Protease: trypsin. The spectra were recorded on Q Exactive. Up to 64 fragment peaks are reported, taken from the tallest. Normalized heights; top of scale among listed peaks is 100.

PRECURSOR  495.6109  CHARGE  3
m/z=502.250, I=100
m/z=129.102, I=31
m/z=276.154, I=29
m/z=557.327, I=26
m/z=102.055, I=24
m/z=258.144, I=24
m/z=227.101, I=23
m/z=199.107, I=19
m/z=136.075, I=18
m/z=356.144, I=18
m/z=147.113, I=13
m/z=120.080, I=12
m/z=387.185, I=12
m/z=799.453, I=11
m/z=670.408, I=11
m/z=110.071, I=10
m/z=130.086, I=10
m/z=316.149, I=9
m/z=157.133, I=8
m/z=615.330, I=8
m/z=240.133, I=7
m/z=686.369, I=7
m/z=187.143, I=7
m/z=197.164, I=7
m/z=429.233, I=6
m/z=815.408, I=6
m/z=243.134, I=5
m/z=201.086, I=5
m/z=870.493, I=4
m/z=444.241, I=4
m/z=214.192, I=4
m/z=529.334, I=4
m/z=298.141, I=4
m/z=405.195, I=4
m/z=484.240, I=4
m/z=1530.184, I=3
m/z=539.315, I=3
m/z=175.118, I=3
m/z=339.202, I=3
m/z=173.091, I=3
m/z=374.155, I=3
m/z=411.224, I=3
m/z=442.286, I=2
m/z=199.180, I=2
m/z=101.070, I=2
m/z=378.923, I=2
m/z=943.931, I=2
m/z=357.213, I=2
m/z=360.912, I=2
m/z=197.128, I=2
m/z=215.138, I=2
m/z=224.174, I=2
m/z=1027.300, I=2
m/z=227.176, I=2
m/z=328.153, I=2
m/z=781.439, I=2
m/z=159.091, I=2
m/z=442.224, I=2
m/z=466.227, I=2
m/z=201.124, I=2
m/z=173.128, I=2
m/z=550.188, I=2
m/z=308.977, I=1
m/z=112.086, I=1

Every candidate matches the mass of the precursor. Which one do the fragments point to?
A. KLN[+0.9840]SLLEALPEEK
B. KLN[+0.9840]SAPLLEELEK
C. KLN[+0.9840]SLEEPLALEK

Select A (KLN[+0.9840]SLLEALPEEK).

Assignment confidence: almost certain, 98%
Marked peaks: y4 502.25; y1-H2O 129.10; y2 276.15; b5 557.33; Imm-E 102.06; y2-H2O 258.14; int. PE 227.10; int. PE-CO 199.11; int. PEE 356.14; y1 147.11; y3-H2O 387.19; b7 799.45; b6 670.41; y1-NH3 130.09; int. LN[+0.9840]S 316.15; y5 615.33; y6 686.37; int. LN[+0.9840]SL 429.23; y7 815.41; int. LE 243.13; int. EA 201.09; b8 870.49; b4 444.24; a2 214.19; a5 529.33; int. LN[+0.9840]S-H2O 298.14; y3 405.20; y4-H2O 484.24; b5-H2O 539.32; b3-H2O 339.20; int. EA-CO 173.09; int. EALP 411.22; int. LL-CO 199.18; b3 357.21; int. LE-CO 215.14; b2-H2O 224.17; int. LL 227.18; b7-H2O 781.44; int. SL 201.12; int. SL-CO 173.13